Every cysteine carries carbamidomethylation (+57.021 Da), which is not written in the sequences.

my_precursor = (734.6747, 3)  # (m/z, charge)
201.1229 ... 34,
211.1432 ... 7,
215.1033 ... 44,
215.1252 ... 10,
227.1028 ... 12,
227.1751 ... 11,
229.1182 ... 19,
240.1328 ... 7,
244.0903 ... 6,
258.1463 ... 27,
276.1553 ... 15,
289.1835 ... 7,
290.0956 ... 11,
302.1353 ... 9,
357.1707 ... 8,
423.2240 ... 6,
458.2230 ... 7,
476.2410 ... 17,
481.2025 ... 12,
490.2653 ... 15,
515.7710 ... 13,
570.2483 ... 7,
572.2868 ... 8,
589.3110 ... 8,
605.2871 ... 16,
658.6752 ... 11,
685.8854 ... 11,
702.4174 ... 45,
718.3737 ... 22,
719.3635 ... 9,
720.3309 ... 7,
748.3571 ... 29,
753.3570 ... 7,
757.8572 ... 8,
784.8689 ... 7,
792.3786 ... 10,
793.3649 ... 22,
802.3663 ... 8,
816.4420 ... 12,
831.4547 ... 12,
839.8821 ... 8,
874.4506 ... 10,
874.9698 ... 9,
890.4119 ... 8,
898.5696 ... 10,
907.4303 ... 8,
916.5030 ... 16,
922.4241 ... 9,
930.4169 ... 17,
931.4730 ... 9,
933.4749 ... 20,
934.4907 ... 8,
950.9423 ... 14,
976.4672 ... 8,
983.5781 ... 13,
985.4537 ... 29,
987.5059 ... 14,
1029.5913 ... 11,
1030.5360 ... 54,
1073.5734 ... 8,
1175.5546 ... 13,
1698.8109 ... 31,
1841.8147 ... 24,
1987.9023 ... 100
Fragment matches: {"y2 +EK": 276.1553, "y4 +AE": 476.2410, "y5 +I": 589.3110, "y7 +NL": 816.4420, "y8 +D": 931.4730, "y13^2": 757.8572, "y14^2 +A": 793.3649, "y15 +L": 1698.8109, "y16^2 +D": 907.4303, "y17^2 +S": 950.9423, "y18 +S": 1987.9023, "b2 +DV": 215.1033, "b3 +S": 302.1353, "y2-18": 258.1463, "y4-18": 458.2230, "y5-17": 572.2868, "y12-18^2": 720.3309, "y14-17^2": 784.8689, "y18-18^2": 985.4537, "int. SSD": 290.0956}
Proposed peptide: DVSSDLAGEVLFDNLIAEEK plus a calcium ion in place of two protons (+37.947 Da), site not determined
Confidence in the match: highly likely, 90%
Neutral mass: 2201.002 Da

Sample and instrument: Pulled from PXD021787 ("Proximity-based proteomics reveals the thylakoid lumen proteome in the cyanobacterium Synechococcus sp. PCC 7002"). Organisms in this study: Synechococcus sp. and Picosynechococcus sp. PCC 7002. Sample conditions: strain: PCC 7002; material: cells; medium: A+ medium, 37 °C, continuous light; treatment: biotin-phenol 2.5 mM 30 min then H2O2 10 mM 1 min (APEX2 labelling); extract: streptavidin enrichment of biotinylated proteins, on-bead trypsin digest. Proteolysis was carried out with trypsin. Acquired on Q Exactive HF-X. These are deconvoluted peaks, so an ion of higher charge, the precursor included, can appear at its 1+ m/z.